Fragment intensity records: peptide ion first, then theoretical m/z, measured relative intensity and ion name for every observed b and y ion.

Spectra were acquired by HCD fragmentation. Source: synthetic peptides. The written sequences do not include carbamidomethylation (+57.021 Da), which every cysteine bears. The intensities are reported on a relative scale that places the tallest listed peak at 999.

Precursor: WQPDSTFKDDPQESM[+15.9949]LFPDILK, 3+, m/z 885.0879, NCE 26
147.113 12 y1
260.197 22 y2
315.145 347 b2
373.281 26 y3
488.308 7 y4
540.294 9 y9++
585.361 168 y5
717.371 66 y12++
732.429 57 y6
845.513 40 y7
896.445 13 y15++
969.979 18 y16++
992.549 24 y8
1020.503 21 y17++
1034.952 9 b17++
1064.019 77 y18++
1079.581 49 y9
1121.533 18 y19++
1170.059 999 y20++
1208.623 25 y10
1220.522 18 b10
1336.682 5 y11
1433.734 85 y12
1548.761 16 y13
1663.788 18 y14

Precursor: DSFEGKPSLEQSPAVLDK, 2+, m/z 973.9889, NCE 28
147.113 59 y1
203.066 19 b2
262.140 106 y2
350.135 81 b3
375.224 166 y3
474.292 55 y4
479.177 110 b4
536.199 96 b5
545.329 11 y5
642.382 165 y6
653.302 22 b12++
664.294 50 b6
706.393 71 y13++
729.414 72 y7
734.904 102 y14++
737.346 39 b14++
761.346 22 b7
786.881 12 b15++
799.425 51 y15++
857.473 46 y8
872.959 51 y16++
916.475 130 y17++
961.463 28 b9
986.515 71 y9
1090.505 31 b10
1099.599 24 y10
1186.631 39 y11
1218.564 40 b11
1283.684 999 y12
1305.596 80 b12
1411.779 23 y13
1468.801 57 y14
1473.686 33 b14
1572.754 55 b15
1597.843 14 y15
1685.838 28 b16
1800.865 31 b17

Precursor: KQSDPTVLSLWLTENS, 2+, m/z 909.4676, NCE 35
106.050 100 y1
220.093 880 y2
257.161 131 b2
344.193 131 b3
349.135 141 y3
435.240 126 b8++
450.183 242 y4
459.220 869 b4
478.756 175 b9++
535.298 61 b10++
563.267 110 y5
628.338 230 b11++
657.320 211 b6
684.880 31 b12++
735.404 58 b13++
749.346 77 y6
756.389 629 b7
869.473 517 b8
956.505 347 b9
1069.589 999 b10
1255.668 275 b11
1368.752 111 b12

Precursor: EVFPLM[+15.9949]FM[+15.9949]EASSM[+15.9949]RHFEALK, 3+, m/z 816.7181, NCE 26
147.113 95 y1
229.118 479 b2
260.197 22 y2
331.234 28 y3
376.187 87 b3
611.306 31 y10++
646.824 35 y11++
711.346 37 y12++
858.398 232 y14++
931.915 298 y15++
988.457 207 y16++
1036.984 999 y17++
1110.518 300 y18++

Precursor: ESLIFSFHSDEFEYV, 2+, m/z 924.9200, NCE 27
118.086 109 y1
217.082 147 b2
281.150 999 y2
330.166 322 b3
443.250 128 b4
1292.579 222 b11
1406.590 296 y11
1439.648 314 b12
1568.690 644 b13

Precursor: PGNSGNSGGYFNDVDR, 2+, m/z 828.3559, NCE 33
155.081 370 b2
175.119 637 y1
269.124 550 b3
290.146 192 y2
356.156 201 b4
389.214 538 y3
413.178 79 b5
504.241 208 y4
527.221 158 b6
614.253 89 b7
618.284 274 y5
728.296 29 b9
765.353 496 y6
891.359 32 b10
928.416 214 y7
985.437 430 y8
1042.459 999 y9
1129.491 818 y10
1243.534 330 y11
1267.497 87 b13
1300.555 559 y12
1387.587 376 y13
1481.593 32 b15
1501.630 119 y14
1558.652 249 y15